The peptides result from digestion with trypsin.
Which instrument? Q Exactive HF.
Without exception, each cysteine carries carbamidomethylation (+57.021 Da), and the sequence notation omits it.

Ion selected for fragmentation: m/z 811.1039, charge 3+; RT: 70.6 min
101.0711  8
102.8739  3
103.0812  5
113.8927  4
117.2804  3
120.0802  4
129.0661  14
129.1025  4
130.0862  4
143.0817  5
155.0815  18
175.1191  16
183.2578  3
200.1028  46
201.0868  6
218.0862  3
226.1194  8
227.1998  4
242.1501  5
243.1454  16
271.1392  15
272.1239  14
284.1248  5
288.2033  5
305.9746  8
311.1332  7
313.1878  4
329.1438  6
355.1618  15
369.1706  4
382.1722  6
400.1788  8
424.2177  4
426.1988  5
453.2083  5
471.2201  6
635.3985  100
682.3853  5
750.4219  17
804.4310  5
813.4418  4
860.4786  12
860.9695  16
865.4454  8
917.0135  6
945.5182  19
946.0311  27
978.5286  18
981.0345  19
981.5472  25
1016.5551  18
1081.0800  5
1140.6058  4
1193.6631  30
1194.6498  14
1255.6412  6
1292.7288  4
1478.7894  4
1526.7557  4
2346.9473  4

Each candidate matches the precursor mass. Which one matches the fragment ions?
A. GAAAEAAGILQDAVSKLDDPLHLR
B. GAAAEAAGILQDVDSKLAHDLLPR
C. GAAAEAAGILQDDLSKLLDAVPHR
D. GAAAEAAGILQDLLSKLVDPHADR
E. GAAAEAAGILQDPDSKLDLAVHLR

Answer: A, GAAAEAAGILQDAVSKLDDPLHLR.

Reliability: secure
Explained peaks:
  175.1191 y1
  288.2033 y2
  635.3985 y5
  750.4219 y6
  865.4454 y7
  978.5286 y8
  1193.6631 y10
  1292.7288 y11
  682.3853 y12++
  1478.7894 y13
  860.4786 y15++
  917.0135 y16++
  945.5182 y17++
  981.0345 y18++
  1016.5551 y19++
  1081.0800 y20++
  129.0661 b2
  200.1028 b3
  271.1392 b4
  400.1788 b5
  471.2201 b6
  424.2177 y7-H2O++
  382.1722 b5-H2O
  453.2083 b6-H2O
  101.0711 a2
  243.1454 a4
  143.0817 internal AA
  201.0868 internal AE
  242.1501 internal LQ
  272.1239 internal AAE
  313.1878 internal AAGI
  329.1438 internal EAAG